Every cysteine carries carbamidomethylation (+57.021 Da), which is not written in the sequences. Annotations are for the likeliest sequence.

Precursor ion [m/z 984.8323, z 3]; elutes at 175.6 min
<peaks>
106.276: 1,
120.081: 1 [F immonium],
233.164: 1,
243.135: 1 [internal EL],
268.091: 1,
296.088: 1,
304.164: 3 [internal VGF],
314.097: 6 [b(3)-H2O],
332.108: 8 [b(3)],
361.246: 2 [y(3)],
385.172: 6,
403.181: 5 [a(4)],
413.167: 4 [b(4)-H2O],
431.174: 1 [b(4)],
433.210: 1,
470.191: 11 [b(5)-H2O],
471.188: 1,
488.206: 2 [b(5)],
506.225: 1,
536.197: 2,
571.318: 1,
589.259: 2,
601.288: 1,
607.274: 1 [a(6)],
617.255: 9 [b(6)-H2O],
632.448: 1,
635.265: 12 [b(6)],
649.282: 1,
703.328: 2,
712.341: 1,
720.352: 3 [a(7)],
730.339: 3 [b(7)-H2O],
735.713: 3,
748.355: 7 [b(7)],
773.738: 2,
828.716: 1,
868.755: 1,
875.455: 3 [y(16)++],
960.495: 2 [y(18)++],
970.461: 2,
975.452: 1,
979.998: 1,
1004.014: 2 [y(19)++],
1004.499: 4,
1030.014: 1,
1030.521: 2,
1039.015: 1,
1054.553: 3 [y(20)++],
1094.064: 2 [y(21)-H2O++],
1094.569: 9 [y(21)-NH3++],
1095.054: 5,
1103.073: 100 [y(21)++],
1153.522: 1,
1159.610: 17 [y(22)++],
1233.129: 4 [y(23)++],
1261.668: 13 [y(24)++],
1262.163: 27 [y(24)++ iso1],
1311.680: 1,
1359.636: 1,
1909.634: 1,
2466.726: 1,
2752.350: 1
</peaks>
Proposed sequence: ESDVGFIPTSGLSGENLITRSQSSELTK
Est. probability: 90%
Also possible: -
Elemental formula: C125H206N34O48
Calculated monoisotopic mass: 2951.4724 Da
Precursor error: +0.9 ppm
Share of listed intensity explained: 82%
Bond coverage: 10 of 27
Source protein: HBS1-like protein (HBS1L, Q9Y450)
Location: 436-463
Observed mass: 2951.475 Da
Stretches of unproven order: E1-D3, G11-L12, S13-E25, L26-K28

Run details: The sample under study is from Homo sapiens. The sample: material: colorectal tissue, microdissected cells (FFPE); clinical group: normal mucosa. Digestion: trypsin. The spectra were recorded with HCD fragmentation.